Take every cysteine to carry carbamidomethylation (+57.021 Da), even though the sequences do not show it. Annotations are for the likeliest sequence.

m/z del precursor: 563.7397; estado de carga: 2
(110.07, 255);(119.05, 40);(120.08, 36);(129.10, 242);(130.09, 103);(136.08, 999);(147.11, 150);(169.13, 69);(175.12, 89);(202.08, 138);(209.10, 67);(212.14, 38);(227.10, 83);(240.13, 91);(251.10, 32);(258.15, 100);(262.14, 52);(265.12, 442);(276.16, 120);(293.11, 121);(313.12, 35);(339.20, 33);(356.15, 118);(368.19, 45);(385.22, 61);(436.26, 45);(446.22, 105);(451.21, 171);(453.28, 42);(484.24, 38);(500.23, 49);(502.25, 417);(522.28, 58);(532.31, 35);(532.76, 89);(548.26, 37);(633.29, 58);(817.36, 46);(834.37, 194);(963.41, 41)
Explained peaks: {"y1+": 147.11, "y2+": 276.16, "y4+": 502.25, "y5+": 633.29, "y7+": 834.37, "y8+": 963.41, "b2+": 293.11, "y1-H2O+": 129.10, "y1-NH3+": 130.09, "y2-H2O+": 258.15, "y4-H2O+": 484.24, "a2+": 265.12, "SN internal": 202.08, "PE internal": 227.10, "PEE internal": 356.15, "imm Y": 136.08}
Top hit: YESNMPEEK
Reliability: very strong, 99%
Mods: none
Calculated mass: 1125.4648 Da
Error: +0.0 ppm
Explained intensity: 67%
Cleavages seen: 6 of 8
Order not shown by the fragments: S3-N4, P6-E7

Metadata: Species in the dataset: Spodoptera frugiperda and Trichoplusia ni. Conditions of this sample: strain: Sf21; material: cells; extract: tryptic peptides, high pH reversed-phase prefractionated; method: MaxQuant Andromeda peak list, HCD FTMS. enzyme=trypsin. Charge deconvolution was applied to those fragments whose charge was readable.